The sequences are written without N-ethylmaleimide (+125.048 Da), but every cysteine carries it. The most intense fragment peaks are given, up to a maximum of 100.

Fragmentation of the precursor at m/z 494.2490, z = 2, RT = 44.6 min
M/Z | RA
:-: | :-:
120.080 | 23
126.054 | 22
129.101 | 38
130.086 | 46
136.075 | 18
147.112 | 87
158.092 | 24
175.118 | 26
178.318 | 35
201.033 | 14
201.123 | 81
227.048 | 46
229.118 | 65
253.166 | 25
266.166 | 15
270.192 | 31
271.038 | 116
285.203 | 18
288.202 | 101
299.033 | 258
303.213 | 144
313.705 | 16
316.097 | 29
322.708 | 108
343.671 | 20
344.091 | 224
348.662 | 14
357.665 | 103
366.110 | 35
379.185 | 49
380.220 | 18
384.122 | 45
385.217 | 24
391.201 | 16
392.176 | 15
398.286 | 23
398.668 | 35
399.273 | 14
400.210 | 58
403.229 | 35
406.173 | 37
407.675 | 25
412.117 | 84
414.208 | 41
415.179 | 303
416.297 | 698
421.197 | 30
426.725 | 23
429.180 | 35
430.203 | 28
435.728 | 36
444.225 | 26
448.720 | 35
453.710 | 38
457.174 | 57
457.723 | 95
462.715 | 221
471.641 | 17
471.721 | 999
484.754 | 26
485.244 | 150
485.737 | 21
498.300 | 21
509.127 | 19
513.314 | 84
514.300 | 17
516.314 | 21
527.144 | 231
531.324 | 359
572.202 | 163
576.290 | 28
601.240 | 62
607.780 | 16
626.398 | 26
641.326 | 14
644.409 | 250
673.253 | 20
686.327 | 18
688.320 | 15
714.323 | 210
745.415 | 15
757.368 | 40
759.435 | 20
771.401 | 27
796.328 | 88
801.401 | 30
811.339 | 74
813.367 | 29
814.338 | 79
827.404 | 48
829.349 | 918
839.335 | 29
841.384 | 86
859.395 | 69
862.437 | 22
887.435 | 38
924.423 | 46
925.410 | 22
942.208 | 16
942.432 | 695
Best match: CDLDIRK (prob. 99%)
Theoretical neutral mass: 986.4855 Da; Cleavages seen: 6 of 6; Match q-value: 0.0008; Order taken from the database: none
Identified fragments: 416.30 y3, 531.32 y4, 644.41 y5, 344.09 b2, 572.20 b4, 485.24 p-H2O^2, 303.21 y2, 322.71 y5^2, 147.11 y1, 841.38 b6, 513.31 y4-H2O, 457.17 b3, 130.09 y1-NH3, 129.10 y1-H2O, 429.18 a3, 421.20 b6^2, 316.10 a2, 626.40 y5-H2O, 385.22 int(DIR), 398.29 y3-H2O, 485.74 p-NH3^2, 498.30 int(LDIR), 759.44 y6, 285.20 y2-H2O, 380.22 y6^2, 514.30 y4-NH3, 313.71 y5-H2O^2, 266.17 y4^2, 399.27 y3-NH3

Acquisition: Species in the dataset: Yarrowia lipolytica and Rhodotorula toruloides. Recorded for this sample: strain: IFO0880; material: cells; method: label-free data-dependent acquisition, Orbitrap Fusion Lumos. Digestion enzyme: trypsin. Fragmentation mode: HCD.